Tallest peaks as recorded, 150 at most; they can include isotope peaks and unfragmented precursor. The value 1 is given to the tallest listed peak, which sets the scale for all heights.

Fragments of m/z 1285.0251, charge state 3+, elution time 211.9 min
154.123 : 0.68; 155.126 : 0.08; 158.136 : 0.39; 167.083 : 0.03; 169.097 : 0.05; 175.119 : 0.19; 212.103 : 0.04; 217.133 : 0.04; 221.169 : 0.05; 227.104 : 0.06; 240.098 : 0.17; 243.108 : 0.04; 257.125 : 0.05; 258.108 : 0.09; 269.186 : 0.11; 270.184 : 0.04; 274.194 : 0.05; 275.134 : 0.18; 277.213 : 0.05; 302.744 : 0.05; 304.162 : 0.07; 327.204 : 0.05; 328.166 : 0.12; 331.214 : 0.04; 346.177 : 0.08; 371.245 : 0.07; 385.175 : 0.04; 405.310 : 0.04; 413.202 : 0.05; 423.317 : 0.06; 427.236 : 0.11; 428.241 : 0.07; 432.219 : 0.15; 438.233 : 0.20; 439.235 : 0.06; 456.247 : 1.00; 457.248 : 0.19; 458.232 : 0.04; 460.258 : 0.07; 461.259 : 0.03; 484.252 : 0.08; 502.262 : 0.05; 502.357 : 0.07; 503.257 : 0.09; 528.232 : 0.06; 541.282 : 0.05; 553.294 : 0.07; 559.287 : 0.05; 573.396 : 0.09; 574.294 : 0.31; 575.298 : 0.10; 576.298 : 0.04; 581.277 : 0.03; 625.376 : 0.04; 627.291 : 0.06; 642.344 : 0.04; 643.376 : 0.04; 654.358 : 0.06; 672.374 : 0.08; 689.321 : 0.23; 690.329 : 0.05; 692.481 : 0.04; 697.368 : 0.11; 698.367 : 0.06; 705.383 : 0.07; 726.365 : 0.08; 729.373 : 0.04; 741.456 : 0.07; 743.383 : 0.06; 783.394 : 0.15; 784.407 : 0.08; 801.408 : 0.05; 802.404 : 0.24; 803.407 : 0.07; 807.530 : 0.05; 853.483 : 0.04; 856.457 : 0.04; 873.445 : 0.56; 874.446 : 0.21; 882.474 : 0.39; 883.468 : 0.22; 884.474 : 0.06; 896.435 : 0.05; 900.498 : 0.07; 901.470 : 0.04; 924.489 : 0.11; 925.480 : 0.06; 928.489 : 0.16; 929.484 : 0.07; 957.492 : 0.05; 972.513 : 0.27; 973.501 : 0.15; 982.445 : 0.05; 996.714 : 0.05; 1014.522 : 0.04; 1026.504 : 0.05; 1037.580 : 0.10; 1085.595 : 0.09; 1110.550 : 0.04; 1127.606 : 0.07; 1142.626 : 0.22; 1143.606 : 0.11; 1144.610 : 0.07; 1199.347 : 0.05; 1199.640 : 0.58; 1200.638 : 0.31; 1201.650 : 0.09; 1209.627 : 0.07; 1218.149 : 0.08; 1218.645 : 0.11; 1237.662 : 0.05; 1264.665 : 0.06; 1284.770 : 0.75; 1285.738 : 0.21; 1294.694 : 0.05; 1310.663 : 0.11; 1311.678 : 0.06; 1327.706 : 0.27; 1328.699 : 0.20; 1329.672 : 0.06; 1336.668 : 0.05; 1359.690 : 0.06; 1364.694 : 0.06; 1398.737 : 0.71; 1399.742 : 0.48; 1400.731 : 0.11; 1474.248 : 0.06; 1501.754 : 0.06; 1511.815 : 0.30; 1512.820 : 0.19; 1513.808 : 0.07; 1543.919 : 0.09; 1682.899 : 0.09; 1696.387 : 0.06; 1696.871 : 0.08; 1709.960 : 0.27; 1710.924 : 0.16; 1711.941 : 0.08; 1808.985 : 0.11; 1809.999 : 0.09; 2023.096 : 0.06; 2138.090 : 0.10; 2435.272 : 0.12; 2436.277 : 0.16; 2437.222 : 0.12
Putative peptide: M[Oxidation]SQKPFTVGGIGAQPSLDDVVK[Butyryl]IAQGGLVALDAAGAER [about even]
Measured neutral mass: 3852.053 Da
Matched peaks: 175.119 [y1] | 243.108 [int. QGG] | 257.125 [int. GAQ] | 258.108 [int. DAA] | 270.184 [int. GLV] | 304.162 [y2] | 327.204 [int. VGGI] | 328.166 [int. PFT-H2O] | 346.177 [int. PFT] | 413.202 [int. PSLD] | 432.219 [y4] | 502.262 [int. PFTVG] | 503.257 [y5] | 528.232 [int. PSLDD] | 559.287 [int. PFTVGG] | 574.294 [y6] | 575.298 [y6 isotope] | 576.298 [y6 2nd isotope] | 689.321 [y7] | 690.329 [y7 isotope] | 802.404 [y8] | 803.407 [y8 isotope] | 873.445 [y9] | 874.446 [y9 isotope] | 928.489 [b9-CH4SO] | 929.484 [b9-CH4SO isotope] | 972.513 [y10] | 1085.595 [y11] | 1142.626 [y12] | 1199.640 [y13] | 1200.638 [y13 isotope] | 1201.650 [y13 2nd isotope] | 1218.149 [y24++] | 1218.645 [y24++ isotope] | 1310.663 [y14-NH3] | 1327.706 [y14] | 1328.699 [y14 isotope] | 1398.737 [y15] | 1399.742 [y15 isotope] | 1511.815 [y16] | 1512.820 [y16 isotope] | 1709.960 [y17] | 2023.096 [y20]

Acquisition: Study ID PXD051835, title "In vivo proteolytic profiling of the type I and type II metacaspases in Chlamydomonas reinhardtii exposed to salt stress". The analysed material came from Chlamydomonas reinhardtii. Recorded for this sample: material: cells; extract: N-terminal peptides enriched by strong cation exchange; mix: wild type (light label) and metacaspase mutant (heavy label). The protein sample was treated with trypsin for digestion. Tandem mass spectra were obtained on Q Exactive HF by means of HCD fragmentation.